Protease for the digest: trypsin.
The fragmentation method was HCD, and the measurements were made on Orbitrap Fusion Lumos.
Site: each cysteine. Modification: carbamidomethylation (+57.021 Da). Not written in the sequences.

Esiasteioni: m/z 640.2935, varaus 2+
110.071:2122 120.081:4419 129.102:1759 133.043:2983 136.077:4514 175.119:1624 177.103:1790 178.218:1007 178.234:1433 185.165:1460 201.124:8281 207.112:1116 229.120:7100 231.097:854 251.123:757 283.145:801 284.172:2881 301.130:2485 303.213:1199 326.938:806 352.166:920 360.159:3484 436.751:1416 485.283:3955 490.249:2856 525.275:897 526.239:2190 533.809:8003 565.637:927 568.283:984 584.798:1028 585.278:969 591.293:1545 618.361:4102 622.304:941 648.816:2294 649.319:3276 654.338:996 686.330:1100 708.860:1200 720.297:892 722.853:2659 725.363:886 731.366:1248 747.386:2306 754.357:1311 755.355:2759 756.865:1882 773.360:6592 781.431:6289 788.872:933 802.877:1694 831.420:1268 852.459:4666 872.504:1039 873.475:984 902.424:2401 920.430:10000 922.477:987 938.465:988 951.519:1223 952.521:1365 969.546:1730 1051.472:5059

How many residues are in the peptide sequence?
Residue count: 10.

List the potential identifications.
DLMFSTWDHK (0.99)

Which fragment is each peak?
110.071 immonium H, 120.081 immonium F, 129.102 y1-H2O, 201.124 a2, 229.120 b2, 284.172 y2, 360.159 b3, 526.239 y8++, 585.278 y4, 686.330 y5, 755.355 y6-H2O, 773.360 y6, 902.424 y7-H2O, 920.430 y7, 1051.472 y8

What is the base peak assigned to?
The peak at m/z 920.430 is assigned to y7, which represents the last 7 residues (FSTWDHK), charge 1+.